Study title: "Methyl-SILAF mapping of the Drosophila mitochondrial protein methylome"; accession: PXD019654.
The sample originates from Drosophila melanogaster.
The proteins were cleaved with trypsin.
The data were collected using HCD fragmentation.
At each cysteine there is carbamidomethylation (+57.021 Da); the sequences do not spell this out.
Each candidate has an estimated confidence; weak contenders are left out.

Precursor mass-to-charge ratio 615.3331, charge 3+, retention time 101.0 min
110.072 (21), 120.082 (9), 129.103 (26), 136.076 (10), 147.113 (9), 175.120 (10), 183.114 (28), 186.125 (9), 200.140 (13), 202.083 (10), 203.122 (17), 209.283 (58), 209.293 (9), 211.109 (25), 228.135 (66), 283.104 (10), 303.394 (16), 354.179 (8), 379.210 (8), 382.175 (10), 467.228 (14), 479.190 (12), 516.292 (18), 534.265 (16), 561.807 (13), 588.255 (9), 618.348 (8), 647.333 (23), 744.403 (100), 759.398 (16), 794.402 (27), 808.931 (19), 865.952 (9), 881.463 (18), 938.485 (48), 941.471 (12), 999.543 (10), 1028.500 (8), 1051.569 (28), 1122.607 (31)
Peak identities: imm H 110.072, y1 175.120, a2 200.140, b2-NH3 211.109, b2 228.135, int N[-17.0265]GGA 283.104, int ALGH 379.210, y6 534.265, y12(2+) 561.807, y13(2+) 618.348, y8 744.403, y17(2+) 759.398, y18(2+) 808.931, y19(2+) 865.952, y9 881.463, y10 938.485, y11 1051.569, y12 1122.607
Top hit: LNVN[-17.0265]GGAIALGHPLGASGSR
Estimated confidence: likely
Neutral mass: 1842.977 Da